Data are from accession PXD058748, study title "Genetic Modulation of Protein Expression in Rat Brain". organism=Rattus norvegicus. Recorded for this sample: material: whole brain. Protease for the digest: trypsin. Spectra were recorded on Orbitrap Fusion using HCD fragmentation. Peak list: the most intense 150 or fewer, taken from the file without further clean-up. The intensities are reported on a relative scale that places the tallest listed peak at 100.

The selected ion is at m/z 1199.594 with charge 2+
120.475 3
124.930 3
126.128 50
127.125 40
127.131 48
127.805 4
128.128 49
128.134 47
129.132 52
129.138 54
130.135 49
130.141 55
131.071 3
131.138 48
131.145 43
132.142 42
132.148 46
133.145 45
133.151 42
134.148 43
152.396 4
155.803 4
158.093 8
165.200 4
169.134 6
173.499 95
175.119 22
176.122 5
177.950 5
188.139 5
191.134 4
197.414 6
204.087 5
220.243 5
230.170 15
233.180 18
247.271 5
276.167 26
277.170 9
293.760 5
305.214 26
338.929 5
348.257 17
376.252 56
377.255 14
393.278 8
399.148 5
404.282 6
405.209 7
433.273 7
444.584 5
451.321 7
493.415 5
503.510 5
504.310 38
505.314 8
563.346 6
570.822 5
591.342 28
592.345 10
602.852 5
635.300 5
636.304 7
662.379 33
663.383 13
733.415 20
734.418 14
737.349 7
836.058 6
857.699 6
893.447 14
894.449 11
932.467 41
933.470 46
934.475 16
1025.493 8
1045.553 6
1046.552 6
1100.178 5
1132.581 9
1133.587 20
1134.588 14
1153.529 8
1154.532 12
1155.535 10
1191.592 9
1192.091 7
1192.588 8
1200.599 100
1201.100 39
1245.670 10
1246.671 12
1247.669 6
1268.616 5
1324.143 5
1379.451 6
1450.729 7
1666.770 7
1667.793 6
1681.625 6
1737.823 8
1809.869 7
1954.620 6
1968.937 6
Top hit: (tmtpro)-AQSAAC(cam)MEISLPVTTEETR [99%]
Formula: C93[13C]7H169N25[15N]2O36S2; Calculated monoisotopic mass: 2397.1841 Da; Share of listed intensity explained: 70%; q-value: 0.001; From protein: Syntaxin binding protein 5L (Stxbp5l, D3ZU84); Protein's organism: Rattus norvegicus; Measured neutral mass: 2397.173 Da; Order not shown by the fragments: M7-E8, P12-T14, T15-E16
Assigned peaks:
126.128 tag reporter
127.125 tag reporter
127.131 tag reporter
128.128 tag reporter
128.134 tag reporter
129.132 tag reporter
129.138 tag reporter
130.135 tag reporter
130.141 tag reporter
131.138 tag reporter
131.145 tag reporter
132.142 tag reporter
132.148 tag reporter
133.145 tag reporter
133.151 tag reporter
134.148 tag reporter
158.093 y1-NH3
175.119 y1
176.122 y1 isotope
276.167 y2
277.170 y2 isotope
305.214 intact tag
348.257 a1
376.252 b1
377.255 b1 isotope
405.209 y3
504.310 b2
505.314 b2 isotope
563.346 a3
591.342 b3
592.345 b3 isotope
635.300 y5
662.379 b4
663.383 b4 isotope
733.415 b5
734.418 b5 isotope
893.447 b6
894.449 b6 isotope
932.467 y8
933.470 y8 isotope
934.475 y8 2nd isotope
1045.553 y9
1046.552 y9 isotope
1132.581 y10
1153.529 b8
1154.532 b8 isotope
1155.535 b8 2nd isotope
1245.670 y11
1246.671 y11 isotope
1247.669 y11 2nd isotope